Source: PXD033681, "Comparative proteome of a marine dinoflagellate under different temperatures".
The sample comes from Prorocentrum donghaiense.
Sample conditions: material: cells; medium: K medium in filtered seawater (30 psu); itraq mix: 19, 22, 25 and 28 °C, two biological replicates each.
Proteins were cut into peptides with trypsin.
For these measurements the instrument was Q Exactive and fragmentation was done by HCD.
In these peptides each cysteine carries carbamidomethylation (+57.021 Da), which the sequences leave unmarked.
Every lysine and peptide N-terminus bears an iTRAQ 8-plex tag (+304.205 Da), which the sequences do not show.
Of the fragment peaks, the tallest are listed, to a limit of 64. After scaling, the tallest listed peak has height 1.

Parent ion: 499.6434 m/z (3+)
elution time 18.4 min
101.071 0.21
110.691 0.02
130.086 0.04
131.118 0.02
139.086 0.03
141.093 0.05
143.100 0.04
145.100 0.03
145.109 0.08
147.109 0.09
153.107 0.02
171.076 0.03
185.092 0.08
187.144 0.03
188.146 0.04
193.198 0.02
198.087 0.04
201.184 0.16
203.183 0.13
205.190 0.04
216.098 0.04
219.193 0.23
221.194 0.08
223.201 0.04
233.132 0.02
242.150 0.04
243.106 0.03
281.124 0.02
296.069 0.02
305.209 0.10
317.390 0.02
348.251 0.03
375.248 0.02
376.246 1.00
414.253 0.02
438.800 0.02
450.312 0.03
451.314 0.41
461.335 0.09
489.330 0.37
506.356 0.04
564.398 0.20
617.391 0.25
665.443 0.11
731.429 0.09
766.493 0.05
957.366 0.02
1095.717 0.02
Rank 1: ALQNTTLK
Est. probability: 99%
Modifications: only the fixed ones
Chemical formula: C52[13C]14H117N17[15N]2O19
Calculated monoisotopic mass: 1495.9184 Da
Precursor mass error: -6.7 ppm
Intensity explained: 66%
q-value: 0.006
Order taken from the database: none
Matched peaks: 451.314: y1 +K | 564.398: y2 +L | 665.443: y3 +T | 766.493: y4 +T | 376.246: b1 +A | 489.330: b2 +L | 617.391: b3 +Q | 731.429: b4 +N | 348.251: a1 | 461.335: a2 | 198.087: internal NT-18 | 216.098: internal NT | 242.150: internal LQ | 243.106: internal QN | 101.071: imm. Q | 305.209: whole tag